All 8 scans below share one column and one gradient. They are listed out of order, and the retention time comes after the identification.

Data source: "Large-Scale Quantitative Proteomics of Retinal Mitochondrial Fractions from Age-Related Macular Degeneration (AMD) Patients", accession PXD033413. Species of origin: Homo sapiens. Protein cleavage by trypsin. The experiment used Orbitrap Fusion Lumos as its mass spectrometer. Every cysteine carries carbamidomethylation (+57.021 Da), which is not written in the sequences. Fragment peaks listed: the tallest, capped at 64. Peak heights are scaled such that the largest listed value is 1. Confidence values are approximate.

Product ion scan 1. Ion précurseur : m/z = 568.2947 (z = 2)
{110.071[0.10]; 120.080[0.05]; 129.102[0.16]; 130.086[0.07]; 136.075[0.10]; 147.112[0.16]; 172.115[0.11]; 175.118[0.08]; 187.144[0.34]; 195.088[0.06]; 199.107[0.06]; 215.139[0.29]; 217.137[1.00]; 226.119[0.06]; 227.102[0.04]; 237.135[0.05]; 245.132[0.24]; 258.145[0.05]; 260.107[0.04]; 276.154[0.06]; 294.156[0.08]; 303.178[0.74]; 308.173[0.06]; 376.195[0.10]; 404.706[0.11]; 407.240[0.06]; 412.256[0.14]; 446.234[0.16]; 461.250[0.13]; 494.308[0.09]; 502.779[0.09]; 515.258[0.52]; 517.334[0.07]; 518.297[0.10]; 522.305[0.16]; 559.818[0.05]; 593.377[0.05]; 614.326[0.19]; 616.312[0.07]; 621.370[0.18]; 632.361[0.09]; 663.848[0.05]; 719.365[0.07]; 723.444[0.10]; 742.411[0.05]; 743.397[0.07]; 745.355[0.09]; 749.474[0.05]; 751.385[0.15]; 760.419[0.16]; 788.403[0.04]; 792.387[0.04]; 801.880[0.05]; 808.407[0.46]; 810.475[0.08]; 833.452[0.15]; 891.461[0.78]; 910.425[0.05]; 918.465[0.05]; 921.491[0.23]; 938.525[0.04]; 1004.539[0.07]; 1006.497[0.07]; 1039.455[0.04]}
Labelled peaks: 129.102 y(1)-18 | 130.086 y(1)-17 | 147.112 y(1) | 217.137 a(2) | 245.132 b(2) | 258.145 y(2)-18 | 276.154 y(2) | 308.173 y(5)-17^2+ | 446.234 y(7)^2+ | 502.779 y(8)^2+ | 517.334 y(4) | 632.361 y(5) | 742.411 y(6)-18 | 743.397 y(6)-17 | 760.419 y(6) | 891.461 y(7) | 1004.539 y(8)
Plausible peptides:
#1 MIMQDKLEK, near certain, 99%
Further peaks fit a co-eluting peptide: TLIGHVPDQR/2 at m/z 568.31, with 175.118 y(1) | 215.139 b(2) | 303.178 y(2) | 515.258 y(4) | 522.305 b(5) | 614.326 y(5) | 621.370 b(6) | 751.385 y(6) | 808.407 y(7) | 833.452 b(8) | 921.491 y(8)
Elution time: 31.4 minutes

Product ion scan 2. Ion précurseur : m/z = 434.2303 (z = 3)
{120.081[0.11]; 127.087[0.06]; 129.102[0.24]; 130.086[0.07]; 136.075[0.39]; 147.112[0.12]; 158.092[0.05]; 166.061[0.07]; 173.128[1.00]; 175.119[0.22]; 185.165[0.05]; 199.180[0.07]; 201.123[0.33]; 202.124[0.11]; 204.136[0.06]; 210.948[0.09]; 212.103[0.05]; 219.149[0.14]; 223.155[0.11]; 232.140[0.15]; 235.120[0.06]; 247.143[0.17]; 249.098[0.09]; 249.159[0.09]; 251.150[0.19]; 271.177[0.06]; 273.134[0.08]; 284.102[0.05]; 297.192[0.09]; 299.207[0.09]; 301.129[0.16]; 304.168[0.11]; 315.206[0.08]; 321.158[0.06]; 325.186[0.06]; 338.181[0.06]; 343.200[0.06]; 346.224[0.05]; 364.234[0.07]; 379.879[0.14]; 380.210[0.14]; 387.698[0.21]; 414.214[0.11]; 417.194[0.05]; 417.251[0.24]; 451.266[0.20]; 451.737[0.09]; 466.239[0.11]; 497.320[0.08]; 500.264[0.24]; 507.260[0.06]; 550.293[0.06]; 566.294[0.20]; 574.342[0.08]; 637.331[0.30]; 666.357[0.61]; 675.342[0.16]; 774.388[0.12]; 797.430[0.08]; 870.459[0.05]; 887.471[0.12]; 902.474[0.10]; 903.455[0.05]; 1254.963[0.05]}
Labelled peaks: 136.075 Imm-Y | 158.092 y(1)-17 | 175.119 y(1) | 273.134 a(2) | 301.129 b(2) | 321.158 y(2)-17 | 338.181 y(2) | 364.234 internal-HII | 379.879 y(9)^3+ | 380.210 y(9)^3+ isotope | 387.698 y(6)^2+ | 414.214 b(3) | 451.266 y(3) | 566.294 y(4) | 637.331 y(5) | 774.388 y(6) | 887.471 y(7)
Plausible peptides:
#1 YHIIHADIYR, near certain, 99%
Elution time: 36.6 minutes

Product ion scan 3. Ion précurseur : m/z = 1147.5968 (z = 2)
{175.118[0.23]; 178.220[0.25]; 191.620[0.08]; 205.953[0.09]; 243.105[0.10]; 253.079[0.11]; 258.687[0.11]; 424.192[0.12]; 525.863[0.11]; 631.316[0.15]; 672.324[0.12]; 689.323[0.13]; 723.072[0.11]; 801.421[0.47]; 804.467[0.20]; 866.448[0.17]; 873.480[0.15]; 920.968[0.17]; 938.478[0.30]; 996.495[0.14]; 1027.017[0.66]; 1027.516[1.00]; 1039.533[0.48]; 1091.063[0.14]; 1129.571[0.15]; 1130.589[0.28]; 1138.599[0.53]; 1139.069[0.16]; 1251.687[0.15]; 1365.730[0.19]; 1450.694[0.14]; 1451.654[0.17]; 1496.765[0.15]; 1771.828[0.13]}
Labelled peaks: 175.118 y(1) | 631.316 y(6) | 801.421 y(8) | 920.968 y(18)^2+ | 938.478 y(9) | 1027.017 y(20)^2+ | 1027.516 y(20)^2+ isotope | 1039.533 y(10) | 1091.063 y(21)^2+ | 1138.599 y(11) | 1139.069 parent-17^2+ | 1251.687 y(12) | 1365.730 y(13) | 1496.765 y(14)
Plausible peptides:
#1 IKPDGSSLMNIVTHGIGENGVR, near certain, 99%
Elution time: 93.9 minutes

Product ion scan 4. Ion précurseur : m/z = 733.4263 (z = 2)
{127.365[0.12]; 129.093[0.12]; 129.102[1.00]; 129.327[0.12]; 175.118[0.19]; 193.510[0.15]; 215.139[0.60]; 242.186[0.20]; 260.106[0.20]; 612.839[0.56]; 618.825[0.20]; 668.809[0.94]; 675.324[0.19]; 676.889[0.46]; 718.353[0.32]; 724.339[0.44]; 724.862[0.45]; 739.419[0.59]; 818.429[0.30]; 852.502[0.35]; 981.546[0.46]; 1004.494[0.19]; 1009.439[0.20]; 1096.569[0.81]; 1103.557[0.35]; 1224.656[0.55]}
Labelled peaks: 175.118 y(1) | 242.186 b(2) | 612.839 y(10)^2+ | 676.889 y(11)^2+ | 739.419 y(6) | 852.502 y(7) | 981.546 y(8) | 1096.569 y(9) | 1224.656 y(10)
Plausible peptides:
#1 LKKDEISVQHIR, near certain, 99%
Elution time: 25.9 minutes

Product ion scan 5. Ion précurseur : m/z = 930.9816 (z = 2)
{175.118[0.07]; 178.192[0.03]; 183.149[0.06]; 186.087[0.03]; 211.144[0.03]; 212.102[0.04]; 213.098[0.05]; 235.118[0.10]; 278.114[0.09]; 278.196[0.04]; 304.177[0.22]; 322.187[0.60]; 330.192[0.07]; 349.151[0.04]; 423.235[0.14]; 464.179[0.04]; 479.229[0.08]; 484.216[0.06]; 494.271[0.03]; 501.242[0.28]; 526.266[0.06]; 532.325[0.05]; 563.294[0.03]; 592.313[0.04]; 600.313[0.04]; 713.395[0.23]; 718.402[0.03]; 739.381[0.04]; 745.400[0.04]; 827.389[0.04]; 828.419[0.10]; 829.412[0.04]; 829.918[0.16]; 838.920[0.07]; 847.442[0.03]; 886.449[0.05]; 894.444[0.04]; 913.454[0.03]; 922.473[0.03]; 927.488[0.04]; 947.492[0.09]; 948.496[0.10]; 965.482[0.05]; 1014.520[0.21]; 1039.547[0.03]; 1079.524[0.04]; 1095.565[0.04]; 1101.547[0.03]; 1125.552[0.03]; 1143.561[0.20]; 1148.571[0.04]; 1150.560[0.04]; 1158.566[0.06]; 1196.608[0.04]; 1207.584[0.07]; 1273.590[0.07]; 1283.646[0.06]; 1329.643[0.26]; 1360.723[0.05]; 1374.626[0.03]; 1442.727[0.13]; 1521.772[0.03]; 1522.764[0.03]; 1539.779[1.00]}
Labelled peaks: 175.118 y(1) | 183.149 internal-PL-28 | 211.144 internal-PL | 212.102 internal-PGG | 235.118 internal-HP | 304.177 b(3)-18 | 322.187 b(3) | 484.216 y(5)-17 | 501.242 y(5) | 526.266 internal-PLWE | 532.325 b(5) | 600.313 y(6) | 713.395 y(7) | 718.402 b(6) | 828.419 y(8) | 829.918 y(15)-18^2+ | 838.920 y(15)^2+ | 847.442 b(7) | 922.473 parent-17^2+ | 927.488 y(9) | 1014.520 y(10) | 1125.552 y(11)-18 | 1143.561 y(11) | 1148.571 b(10) | 1329.643 y(12) | 1360.723 b(12) | 1442.727 y(13) | 1521.772 y(14)-18 | 1522.764 y(14)-17 | 1539.779 y(14)
Plausible peptides:
#1 ALHPLWESVDLVPGGDR, near certain, 99%
Elution time: 105.9 minutes

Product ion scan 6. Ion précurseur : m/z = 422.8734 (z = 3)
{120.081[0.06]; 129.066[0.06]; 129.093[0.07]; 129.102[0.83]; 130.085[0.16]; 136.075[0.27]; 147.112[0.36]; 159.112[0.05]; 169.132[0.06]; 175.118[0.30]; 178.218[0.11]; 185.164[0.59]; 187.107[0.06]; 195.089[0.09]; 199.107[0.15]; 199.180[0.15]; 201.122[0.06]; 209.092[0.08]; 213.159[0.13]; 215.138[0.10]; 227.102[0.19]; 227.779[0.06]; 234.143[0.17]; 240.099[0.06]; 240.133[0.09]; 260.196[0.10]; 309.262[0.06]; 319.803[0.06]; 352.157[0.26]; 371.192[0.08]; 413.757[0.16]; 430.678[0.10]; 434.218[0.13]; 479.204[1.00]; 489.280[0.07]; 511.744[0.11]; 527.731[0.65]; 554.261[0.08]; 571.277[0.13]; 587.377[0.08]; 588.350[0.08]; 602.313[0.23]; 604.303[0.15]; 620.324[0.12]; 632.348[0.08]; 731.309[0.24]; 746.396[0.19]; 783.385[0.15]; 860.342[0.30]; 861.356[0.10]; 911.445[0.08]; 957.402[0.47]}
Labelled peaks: 175.118 y(1) | 185.164 a(2) | 199.107 internal-PE-28 | 209.092 internal-PE-18 | 213.159 b(2) | 227.102 internal-PE | 319.803 y(7)^3+ | 352.157 y(8)^3+ | 430.678 y(6)^2+ | 434.218 y(3) | 479.204 y(7)^2+ | 527.731 y(8)^2+ | 571.277 y(4) | 731.309 y(5) | 860.342 y(6) | 957.402 y(7)
Plausible peptides:
#1 LVPPECHCVR, near certain, 99%
Elution time: 25.9 minutes

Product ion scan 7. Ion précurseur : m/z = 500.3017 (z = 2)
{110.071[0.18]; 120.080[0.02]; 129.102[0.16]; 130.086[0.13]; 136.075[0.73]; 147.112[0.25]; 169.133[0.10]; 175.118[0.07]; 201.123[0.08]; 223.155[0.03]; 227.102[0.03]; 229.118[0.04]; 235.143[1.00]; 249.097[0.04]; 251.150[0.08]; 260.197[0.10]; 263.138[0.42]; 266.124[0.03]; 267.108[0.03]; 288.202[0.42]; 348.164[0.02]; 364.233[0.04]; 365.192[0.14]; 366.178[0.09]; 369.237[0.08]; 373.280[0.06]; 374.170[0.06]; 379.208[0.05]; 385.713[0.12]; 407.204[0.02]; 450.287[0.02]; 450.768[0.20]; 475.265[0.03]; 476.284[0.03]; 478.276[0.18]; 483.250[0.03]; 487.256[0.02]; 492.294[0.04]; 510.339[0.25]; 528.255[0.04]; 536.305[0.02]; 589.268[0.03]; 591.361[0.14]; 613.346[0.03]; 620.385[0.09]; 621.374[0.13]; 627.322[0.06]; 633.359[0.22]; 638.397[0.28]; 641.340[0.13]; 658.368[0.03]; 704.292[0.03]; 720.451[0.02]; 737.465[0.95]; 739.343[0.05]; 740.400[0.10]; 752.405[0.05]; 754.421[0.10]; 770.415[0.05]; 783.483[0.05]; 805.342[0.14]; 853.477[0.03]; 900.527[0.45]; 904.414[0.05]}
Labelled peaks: 110.071 Imm-H | 129.102 y(1)-18 | 130.086 y(1)-17 | 136.075 Imm-Y | 147.112 y(1) | 223.155 internal-HL-28 | 235.143 a(2) | 251.150 internal-HL | 260.197 y(2) | 263.138 b(2) | 266.124 internal-QH | 364.233 internal-HLL | 365.192 internal-VQH | 369.237 y(6)^2+ | 373.280 y(3) | 379.208 internal-QHL | 450.768 y(7)^2+ | 478.276 internal-VQHL | 492.294 internal-QHLL | 510.339 y(4) | 528.255 internal-YVQH | 621.374 y(5)-17 | 627.322 b(5) | 638.397 y(5) | 737.465 y(6) | 900.527 y(7)
Plausible peptides:
#1 VYVQHLLK, near certain, 99%
Elution time: 36.9 minutes

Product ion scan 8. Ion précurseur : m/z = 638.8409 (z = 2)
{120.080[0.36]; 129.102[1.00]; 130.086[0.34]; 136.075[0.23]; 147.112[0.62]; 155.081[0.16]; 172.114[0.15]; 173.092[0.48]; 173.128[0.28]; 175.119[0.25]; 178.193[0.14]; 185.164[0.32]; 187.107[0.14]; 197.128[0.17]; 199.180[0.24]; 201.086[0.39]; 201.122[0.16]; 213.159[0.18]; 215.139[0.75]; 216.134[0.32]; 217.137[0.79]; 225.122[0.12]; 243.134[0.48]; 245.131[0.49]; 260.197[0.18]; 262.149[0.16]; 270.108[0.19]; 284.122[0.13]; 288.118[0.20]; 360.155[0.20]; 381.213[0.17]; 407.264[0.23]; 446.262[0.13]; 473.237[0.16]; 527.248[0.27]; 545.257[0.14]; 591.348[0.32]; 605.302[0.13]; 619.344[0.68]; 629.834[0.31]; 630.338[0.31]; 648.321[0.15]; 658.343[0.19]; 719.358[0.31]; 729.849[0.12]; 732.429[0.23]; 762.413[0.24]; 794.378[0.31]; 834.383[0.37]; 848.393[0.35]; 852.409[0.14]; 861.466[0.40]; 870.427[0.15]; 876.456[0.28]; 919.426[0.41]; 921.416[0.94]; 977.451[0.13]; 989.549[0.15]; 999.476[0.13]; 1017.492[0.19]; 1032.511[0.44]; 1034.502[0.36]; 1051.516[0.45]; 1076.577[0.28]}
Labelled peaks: 120.080 Imm-F | 129.102 y(1)-18 | 130.086 y(1)-17 | 147.112 y(1) | 173.092 a(2) | 201.086 b(2) | 260.197 y(2) | 270.108 b(3)-18 | 288.118 b(3) | 360.155 internal-PDF | 407.264 y(3) | 473.237 internal-IPDF | 527.248 b(5)-18 | 545.257 b(5) | 619.344 y(5) | 629.834 parent-18^2+ | 630.338 parent-17^2+ | 658.343 b(6) | 732.429 y(6) | 852.409 b(8)-18 | 861.466 y(7) | 870.427 b(8) | 989.549 y(8) | 999.476 b(9)-18 | 1017.492 b(9)
Plausible peptides:
#1 EASKEIPDFLK, near certain, 99%
Further peaks fit a co-eluting peptide: AESLNGNPLFSK/2 at m/z 638.83, with 381.213 y(3) | 591.348 y(5) | 762.413 y(7) | 876.456 y(8) | 1076.577 y(10)
Elution time: 60.7 minutes